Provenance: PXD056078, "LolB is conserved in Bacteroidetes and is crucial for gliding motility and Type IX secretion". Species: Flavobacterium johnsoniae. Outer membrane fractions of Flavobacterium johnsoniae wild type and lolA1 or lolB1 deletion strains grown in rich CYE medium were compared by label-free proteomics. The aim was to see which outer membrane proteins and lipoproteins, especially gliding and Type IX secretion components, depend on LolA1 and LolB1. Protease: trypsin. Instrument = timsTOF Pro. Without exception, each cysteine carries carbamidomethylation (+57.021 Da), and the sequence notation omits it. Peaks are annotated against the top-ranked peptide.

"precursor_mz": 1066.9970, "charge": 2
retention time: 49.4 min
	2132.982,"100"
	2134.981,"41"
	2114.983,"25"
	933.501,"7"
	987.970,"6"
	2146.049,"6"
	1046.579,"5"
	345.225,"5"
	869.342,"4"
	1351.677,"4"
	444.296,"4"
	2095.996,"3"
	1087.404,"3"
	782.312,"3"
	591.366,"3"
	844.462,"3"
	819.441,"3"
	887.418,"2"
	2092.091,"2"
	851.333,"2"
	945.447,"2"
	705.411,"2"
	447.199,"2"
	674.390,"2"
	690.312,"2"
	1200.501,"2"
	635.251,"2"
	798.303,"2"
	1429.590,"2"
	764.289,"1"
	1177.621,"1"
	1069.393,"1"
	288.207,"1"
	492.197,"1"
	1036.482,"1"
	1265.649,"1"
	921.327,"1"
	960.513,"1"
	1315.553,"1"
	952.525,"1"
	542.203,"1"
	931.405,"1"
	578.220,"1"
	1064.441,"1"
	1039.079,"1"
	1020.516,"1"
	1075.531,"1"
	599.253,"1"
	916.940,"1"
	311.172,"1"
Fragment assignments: 288.207 y2 +LR; 345.225 y3 +G; 444.296 y4 +V; 591.366 y5 +F; 705.411 y6 +N; 819.441 y7 +N; 933.501 y8 +N; 1046.579 y9 +L; 1177.621 y10 +M; 1351.677 y12 +SS; 887.418 y16^2; 987.970 y19^2 +SGG; 578.220 b7; 635.251 b8 +G; 782.312 b9 +F; 869.342 b10 +S; 1087.404 b12 +SM; 1200.501 b13 +L; 764.289 b9-H2O; 851.333 b10-H2O; 1069.393 b12-H2O; 2132.982 prec
Peptide call: SASGGSMGFSSMLNNNFVGLR (firm)
Modified residues: none; Calculated mass: 2131.9779 Da; Precursor error: +0.7 ppm; Observed mass: 2131.979 Da; Peptide ends: one end was not made by the enzyme